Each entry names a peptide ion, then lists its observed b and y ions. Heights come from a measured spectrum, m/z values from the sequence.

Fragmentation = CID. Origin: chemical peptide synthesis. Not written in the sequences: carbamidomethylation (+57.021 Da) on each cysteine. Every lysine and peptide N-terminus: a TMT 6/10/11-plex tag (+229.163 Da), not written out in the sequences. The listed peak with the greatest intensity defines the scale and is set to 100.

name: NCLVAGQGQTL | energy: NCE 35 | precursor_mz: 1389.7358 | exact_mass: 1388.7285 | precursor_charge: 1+
• (504.244 24%) (b(2))
• (617.328 51%) (b(3))
• (674.347 2%) (y(7))
• (716.396 100%) (b(4))
• (773.415 2%) (y(8))
• (787.433 81%) (b(5))
• (844.455 28%) (b(6))
• (886.499 1%) (y(9))
• (972.513 86%) (b(7))
• (1029.535 29%) (b(8))
• (1046.530 13%) (y(10))
• (1157.594 80%) (b(9))
• (1258.641 66%) (b(10))
$$$$

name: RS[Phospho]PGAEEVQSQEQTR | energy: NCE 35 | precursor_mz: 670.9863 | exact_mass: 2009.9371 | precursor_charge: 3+
• (267.138 2%) (y(4)++)
• (276.167 5%) (y(2))
• (277.138 4%) (b(2)++)
• (325.665 3%) (b(3)++)
• (331.167 1%) (y(5)++)
• (354.176 14%) (b(4)++)
• (386.271 8%) (b(1))
• (389.694 19%) (b(5)++)
• (404.225 4%) (y(3))
• (438.712 4%) (y(7)++)
• (454.215 23%) (b(6)++)
• (488.246 3%) (y(8)++)
• (518.737 31%) (b(7)++)
• (533.268 12%) (y(4))
• (553.270 8%) (b(2))
• (568.271 38%) (b(8)++)
• (617.289 46%) (y(10)++)
• (632.300 49%) (b(9)++)
• (650.322 63%) (b(3))
• (652.807 43%) (y(11)++)
• (661.326 100%) (y(5))
• (675.816 2%) (b(10)++)
• (681.318 3%) (y(12)++)
• (707.344 1%) (b(4))
• (729.845 81%) (y(13)++)
• (739.846 4%) (b(11)++)
• (748.358 28%) (y(6))
• (778.381 2%) (b(5))
• (804.367 9%) (b(12)++)
• (813.344 3%) (y(14)++)
• (868.396 13%) (b(13)++)
• (876.417 26%) (y(7))
• (907.424 2%) (b(6))
• (918.920 4%) (b(14)++)
• (975.485 11%) (y(8))
• (1036.466 2%) (b(7))
• (1104.528 8%) (y(9))
• (1135.535 2%) (b(8))
• (1233.571 5%) (y(10))
• (1304.608 1%) (y(11))
$$$$

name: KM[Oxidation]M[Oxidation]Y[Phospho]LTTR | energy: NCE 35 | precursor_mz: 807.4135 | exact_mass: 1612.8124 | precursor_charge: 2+
• (276.167 11%) (y(2))
• (377.214 8%) (y(3))
• (490.298 6%) (y(4))
• (587.428 63%) (b(1))
• (619.310 3%) (b(5)++)
• (669.834 4%) (b(6)++)
• (720.358 19%) (b(7)++)
• (733.328 17%) (y(5))
• (734.464 100%) (b(2))
• (880.363 12%) (y(6))
• (881.499 9%) (b(3))
• (1027.399 19%) (y(7))
• (1124.529 3%) (b(4))
• (1237.613 5%) (b(5))
• (1338.660 5%) (b(6))
• (1439.708 12%) (b(7))
$$$$

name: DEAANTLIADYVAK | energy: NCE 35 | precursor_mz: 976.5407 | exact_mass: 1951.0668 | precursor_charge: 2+
• (345.197 22%) (b(1))
• (376.276 31%) (y(1))
• (447.313 44%) (y(2))
• (474.240 33%) (b(2))
• (545.277 27%) (b(3))
• (546.381 26%) (y(3))
• (616.314 36%) (b(4))
• (709.445 100%) (y(4))
• (730.357 26%) (b(5))
• (804.446 8%) (y(13)++)
• (824.472 24%) (y(5))
• (831.405 27%) (b(6))
• (895.509 57%) (y(6))
• (944.489 39%) (b(7))
• (1008.593 29%) (y(7))
• (1057.573 39%) (b(8))
• (1121.677 15%) (y(8))
• (1128.610 15%) (b(9))
• (1222.724 10%) (y(9))
• (1243.637 42%) (b(10))
• (1336.767 9%) (y(10))
• (1406.700 6%) (b(11))
• (1407.804 23%) (y(11))
• (1478.842 9%) (y(12))
• (1505.769 8%) (b(12))
• (1576.806 5%) (b(13))
• (1607.884 3%) (y(13))
$$$$

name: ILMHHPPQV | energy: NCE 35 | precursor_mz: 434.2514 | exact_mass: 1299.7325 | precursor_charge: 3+
• (343.254 11%) (b(1))
• (362.723 4%) (b(4)++)
• (423.208 4%) (y(7)++)
• (431.252 2%) (b(5)++)
• (440.250 13%) (y(4))
• (456.338 2%) (b(2))
• (479.750 9%) (y(8)++)
• (528.305 4%) (b(7)++)
• (577.309 1%) (y(5))
• (587.379 2%) (b(3))
• (592.334 100%) (b(8)++)
• (724.438 17%) (b(4))
• (861.497 2%) (b(5))
$$$$

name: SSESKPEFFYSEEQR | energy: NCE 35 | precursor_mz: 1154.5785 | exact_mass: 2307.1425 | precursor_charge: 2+
• (404.234 3%) (b(2))
• (432.220 7%) (y(3))
• (533.277 9%) (b(3))
• (602.335 4%) (b(7)++)
• (620.309 4%) (b(4))
• (648.295 6%) (y(5))
• (675.869 3%) (b(8)++)
• (749.403 8%) (b(9)++)
• (811.358 12%) (y(6))
• (830.935 8%) (b(10)++)
• (844.928 9%) (y(11)++)
• (874.451 2%) (b(11)++)
• (888.444 30%) (y(12)++)
• (938.972 6%) (b(12)++)
• (952.965 4%) (y(13)++)
• (958.427 16%) (y(7))
• (977.567 51%) (b(5))
• (996.481 12%) (y(14)++)
• (1003.493 15%) (b(13)++)
• (1067.523 22%) (b(14)++)
• (1074.620 3%) (b(6))
• (1105.495 34%) (y(8))
• (1203.662 19%) (b(7))
• (1234.537 3%) (y(9))
• (1331.590 100%) (y(10))
• (1350.731 9%) (b(8))
• (1497.799 9%) (b(9))
• (1660.862 6%) (b(10))
• (1688.848 5%) (y(11))
• (1775.880 11%) (y(12))
• (1876.937 7%) (b(12))
• (1904.923 1%) (y(13))
• (1991.955 2%) (y(14))
$$$$

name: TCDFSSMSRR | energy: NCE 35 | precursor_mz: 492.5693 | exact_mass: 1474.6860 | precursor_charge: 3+
• (175.119 8%) (y(1))
• (275.150 1%) (y(4)++)
• (318.666 3%) (y(5)++)
• (331.220 3%) (y(2))
• (362.182 5%) (y(6)++)
• (418.252 8%) (y(3))
• (435.716 94%) (y(7)++)
• (549.293 4%) (y(4))
• (573.245 4%) (y(9)++)
• (606.275 100%) (b(3))
• (636.325 3%) (y(5))
• (651.294 21%) (b(9)++)
• (723.357 2%) (y(6))
• (753.344 6%) (b(4))
• (840.376 2%) (b(5))
• (870.425 3%) (y(7))
• (927.408 2%) (b(6))
$$$$